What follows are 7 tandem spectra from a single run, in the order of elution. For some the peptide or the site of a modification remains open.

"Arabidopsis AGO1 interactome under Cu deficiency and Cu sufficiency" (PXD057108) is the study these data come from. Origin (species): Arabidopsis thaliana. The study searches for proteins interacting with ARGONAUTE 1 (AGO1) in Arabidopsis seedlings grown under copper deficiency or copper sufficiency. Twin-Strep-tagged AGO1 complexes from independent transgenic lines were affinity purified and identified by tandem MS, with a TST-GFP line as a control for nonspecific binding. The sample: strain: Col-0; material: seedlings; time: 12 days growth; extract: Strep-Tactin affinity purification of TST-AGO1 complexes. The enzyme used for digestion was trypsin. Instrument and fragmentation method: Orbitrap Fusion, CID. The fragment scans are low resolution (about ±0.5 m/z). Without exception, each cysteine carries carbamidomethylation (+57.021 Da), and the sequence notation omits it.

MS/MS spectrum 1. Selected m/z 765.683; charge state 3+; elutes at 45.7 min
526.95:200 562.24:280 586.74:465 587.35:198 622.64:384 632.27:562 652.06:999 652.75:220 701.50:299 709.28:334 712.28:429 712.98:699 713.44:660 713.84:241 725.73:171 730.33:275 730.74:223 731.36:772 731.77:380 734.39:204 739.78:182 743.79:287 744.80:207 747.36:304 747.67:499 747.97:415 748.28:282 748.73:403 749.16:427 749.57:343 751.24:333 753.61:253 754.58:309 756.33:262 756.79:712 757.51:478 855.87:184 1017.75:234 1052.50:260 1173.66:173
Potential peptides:
#1 (ac)-MNHGGNTQAVAPMDPNSIENR - 60%
Ion assignments:
526.95 200 b_10++
562.24 280 b_11++
586.74 465 y_10++
587.35 198 ?
622.64 384 y_11++
632.27 562 ?
652.06 999 ?
652.75 220 ?
701.50 299 ?
709.28 334 ?
712.28 429 ?
712.98 699 ?
713.44 660 ?
713.84 241 ?
725.73 171 ?
730.33 275 ?
730.74 223 ?
731.36 772 ?
731.77 380 ?
734.39 204 ?
739.78 182 ?
743.79 287 ?
744.80 207 ?
747.36 304 ?
747.67 499 ?
747.97 415 ?
748.28 282 ?
748.73 403 ?
749.16 427 ?
749.57 343 ?
751.24 333 ?
753.61 253 ?
754.58 309 ?
756.33 262 ?
756.79 712 ?
757.51 478 ?
855.87 184 ?
1017.75 234 ?
1052.50 260 b_10
1173.66 173 ?

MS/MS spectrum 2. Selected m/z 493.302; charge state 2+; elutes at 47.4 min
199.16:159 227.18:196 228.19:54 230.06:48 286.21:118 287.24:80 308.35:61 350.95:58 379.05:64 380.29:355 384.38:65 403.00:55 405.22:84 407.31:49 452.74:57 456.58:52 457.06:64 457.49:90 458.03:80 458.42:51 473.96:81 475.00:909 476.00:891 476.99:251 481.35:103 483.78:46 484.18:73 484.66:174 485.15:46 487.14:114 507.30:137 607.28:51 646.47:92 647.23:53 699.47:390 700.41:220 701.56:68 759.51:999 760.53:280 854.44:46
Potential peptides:
#1 LLLQIEEK - 90%
PTMs: none
Formula: C45H80N10O14
Ion assignments:
199.16 159 a_2
227.18 196 b_2
228.19 54 ?
230.06 48 ?
286.21 118 ?
287.24 80 ?
308.35 61 ?
350.95 58 ?
379.05 64 ?
380.29 355 y_6++
384.38 65 ?
403.00 55 ?
405.22 84 y_3
407.31 49 ?
452.74 57 ?
456.58 52 ?
457.06 64 ?
457.49 90 ?
458.03 80 ?
458.42 51 ?
473.96 81 ?
475.00 909 ?
476.00 891 ?
476.99 251 ?
481.35 103 ?
483.78 46 ?
484.18 73 ?
484.66 174 parent-H2O++
485.15 46 ?
487.14 114 ?
507.30 137 ?
607.28 51 ?
646.47 92 y_5
647.23 53 ?
699.47 390 ?
700.41 220 ?
701.56 68 ?
759.51 999 y_6
760.53 280 y_6 M+1
854.44 46 y_7-H2O

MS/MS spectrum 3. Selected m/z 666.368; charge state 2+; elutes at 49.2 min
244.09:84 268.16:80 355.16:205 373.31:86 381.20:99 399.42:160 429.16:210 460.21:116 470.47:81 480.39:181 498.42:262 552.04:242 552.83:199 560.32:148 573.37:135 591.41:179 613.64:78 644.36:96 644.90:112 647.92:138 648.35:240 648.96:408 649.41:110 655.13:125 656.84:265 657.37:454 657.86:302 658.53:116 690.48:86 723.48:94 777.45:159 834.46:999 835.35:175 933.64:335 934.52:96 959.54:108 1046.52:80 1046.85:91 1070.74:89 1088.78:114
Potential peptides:
#1 VSVLVGSVMSEPK - 99%
PTMs: none
Formula: C58H102N14O19S
Ion assignments:
244.09 84 ?
268.16 80 b_3-H2O
355.16 205 ?
373.31 86 y_3
381.20 99 ?
399.42 160 b_4
429.16 210 ?
460.21 116 y_4
470.47 81 a_5
480.39 181 b_5-H2O
498.42 262 b_5
552.04 242 ?
552.83 199 ?
560.32 148 ?
573.37 135 y_5-H2O or y_11++
591.41 179 y_5
613.64 78 ?
644.36 96 ?
644.90 112 ?
647.92 138 ?
648.35 240 ?
648.96 408 ?
649.41 110 ?
655.13 125 ?
656.84 265 ?
657.37 454 parent-H2O++
657.86 302 ?
658.53 116 ?
690.48 86 y_6
723.48 94 b_8-H2O
777.45 159 y_7
834.46 999 y_8
835.35 175 y_8 M+1
933.64 335 y_9
934.52 96 y_9 M+1
959.54 108 b_10
1046.52 80 y_10
1046.85 91 ?
1070.74 89 b_11-H2O
1088.78 114 b_11

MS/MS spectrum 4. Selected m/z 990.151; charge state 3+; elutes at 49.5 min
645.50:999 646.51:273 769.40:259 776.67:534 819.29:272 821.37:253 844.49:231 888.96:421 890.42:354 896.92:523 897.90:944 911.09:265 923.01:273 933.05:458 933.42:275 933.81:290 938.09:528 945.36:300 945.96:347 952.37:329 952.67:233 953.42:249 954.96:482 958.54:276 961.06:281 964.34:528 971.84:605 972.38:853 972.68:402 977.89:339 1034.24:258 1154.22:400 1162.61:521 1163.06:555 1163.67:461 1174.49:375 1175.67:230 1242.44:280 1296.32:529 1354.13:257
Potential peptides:
#1 SRGNPQPVNAAGVESGSDAPTSLMPGLCAK - 60%
Ion assignments:
645.50 999 y_6
646.51 273 y_6 M+1
769.40 259 ?
776.67 534 ?
819.29 272 b_8-NH3
821.37 253 ?
844.49 231 ?
888.96 421 ?
890.42 354 ?
896.92 523 ?
897.90 944 b_19++
911.09 265 ?
923.01 273 ?
933.05 458 ?
933.42 275 b_9-NH3
933.81 290 ?
938.09 528 ?
945.36 300 ?
945.96 347 ?
952.37 329 ?
952.67 233 ?
953.42 249 ?
954.96 482 ?
958.54 276 y_9-H2O
961.06 281 ?
964.34 528 ?
971.84 605 ?
972.38 853 ?
972.68 402 ?
977.89 339 ?
1034.24 258 ?
1154.22 400 ?
1162.61 521 b_24++
1163.06 555 ?
1163.67 461 ?
1174.49 375 y_11
1175.67 230 y_11 M+1
1242.44 280 ?
1296.32 529 b_27++
1354.13 257 y_28-H2O++

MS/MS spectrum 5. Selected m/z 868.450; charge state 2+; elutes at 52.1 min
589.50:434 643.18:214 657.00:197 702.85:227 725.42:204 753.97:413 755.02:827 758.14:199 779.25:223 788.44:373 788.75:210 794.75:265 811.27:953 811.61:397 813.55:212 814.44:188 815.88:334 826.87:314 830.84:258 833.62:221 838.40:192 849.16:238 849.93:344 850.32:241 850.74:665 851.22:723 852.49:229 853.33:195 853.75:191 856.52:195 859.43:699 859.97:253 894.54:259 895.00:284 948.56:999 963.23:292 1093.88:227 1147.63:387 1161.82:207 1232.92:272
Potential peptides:
#1 KIYVANVPFDMPADR - 90%
PTMs: none
Formula: C79H122N20O22S
Protein: UBP1-associated protein 2C (UBA2C, Q9LKA4)
Ion assignments:
589.50 434 y_5
643.18 214 ?
657.00 197 ?
702.85 227 ?
725.42 204 ?
753.97 413 ?
755.02 827 ?
758.14 199 ?
779.25 223 ?
788.44 373 b_7
788.75 210 ?
794.75 265 ?
811.27 953 ?
811.61 397 ?
813.55 212 ?
814.44 188 ?
815.88 334 ?
826.87 314 ?
830.84 258 ?
833.62 221 ?
838.40 192 ?
849.16 238 ?
849.93 344 ?
850.32 241 ?
850.74 665 ?
851.22 723 y_7
852.49 229 ?
853.33 195 ?
853.75 191 ?
856.52 195 ?
859.43 699 parent-H2O++
859.97 253 ?
894.54 259 ?
895.00 284 ?
948.56 999 y_8
963.23 292 ?
1093.88 227 ?
1147.63 387 b_10
1161.82 207 y_10
1232.92 272 ?

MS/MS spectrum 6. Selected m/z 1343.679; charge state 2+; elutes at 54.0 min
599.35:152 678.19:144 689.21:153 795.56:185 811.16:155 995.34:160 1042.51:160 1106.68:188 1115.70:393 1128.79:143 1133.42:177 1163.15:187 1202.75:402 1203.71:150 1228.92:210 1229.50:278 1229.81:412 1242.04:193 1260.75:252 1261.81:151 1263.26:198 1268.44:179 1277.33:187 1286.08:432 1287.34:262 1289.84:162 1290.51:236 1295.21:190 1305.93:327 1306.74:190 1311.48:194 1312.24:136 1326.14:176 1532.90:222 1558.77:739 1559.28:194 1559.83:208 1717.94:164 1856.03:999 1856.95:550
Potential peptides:
#1 ETMKNAGVPTVPGSDGLLQSTEEAVR - 90%
PTMs: none
Formula: C112H188N32O42S
Ion assignments:
599.35 152 ?
678.19 144 ?
689.21 153 ?
795.56 185 ?
811.16 155 ?
995.34 160 ?
1042.51 160 y_21++ or b_21++
1106.68 188 ?
1115.70 393 ?
1128.79 143 b_11
1133.42 177 ?
1163.15 187 ?
1202.75 402 y_11
1203.71 150 y_11 M+1
1228.92 210 y_24++
1229.50 278 ?
1229.81 412 ?
1242.04 193 ?
1260.75 252 ?
1261.81 151 ?
1263.26 198 ?
1268.44 179 ?
1277.33 187 ?
1286.08 432 ?
1287.34 262 ?
1289.84 162 ?
1290.51 236 ?
1295.21 190 ?
1305.93 327 ?
1306.74 190 ?
1311.48 194 ?
1312.24 136 ?
1326.14 176 ?
1532.90 222 ?
1558.77 739 y_15
1559.28 194 ?
1559.83 208 ?
1717.94 164 ?
1856.03 999 y_18
1856.95 550 y_18 M+1

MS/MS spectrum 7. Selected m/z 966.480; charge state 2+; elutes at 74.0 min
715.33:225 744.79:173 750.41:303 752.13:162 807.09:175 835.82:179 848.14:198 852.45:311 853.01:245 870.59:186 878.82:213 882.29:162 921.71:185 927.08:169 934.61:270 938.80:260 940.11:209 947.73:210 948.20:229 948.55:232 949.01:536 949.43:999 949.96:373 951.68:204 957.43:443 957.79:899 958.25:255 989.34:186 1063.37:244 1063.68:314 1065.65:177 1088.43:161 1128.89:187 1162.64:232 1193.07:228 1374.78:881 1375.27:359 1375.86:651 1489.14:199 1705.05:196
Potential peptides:
#1 QVSENPDVVDVMLDLMK - 90%
PTMs: none
Formula: C82H138N20O29S2
Ion assignments:
715.33 225 ?
744.79 173 y_13++
750.41 303 y_6
752.13 162 ?
807.09 175 ?
835.82 179 ?
848.14 198 ?
852.45 311 ?
853.01 245 y_15++
870.59 186 ?
878.82 213 ?
882.29 162 ?
921.71 185 ?
927.08 169 ?
934.61 270 ?
938.80 260 ?
940.11 209 ?
947.73 210 ?
948.20 229 ?
948.55 232 ?
949.01 536 ?
949.43 999 ?
949.96 373 ?
951.68 204 ?
957.43 443 ?
957.79 899 parent-H2O++
958.25 255 ?
989.34 186 ?
1063.37 244 ?
1063.68 314 y_9
1065.65 177 b_10-H2O
1088.43 161 ?
1128.89 187 ?
1162.64 232 y_10
1193.07 228 ?
1374.78 881 y_12
1375.27 359 ?
1375.86 651 ?
1489.14 199 ?
1705.05 196 y_15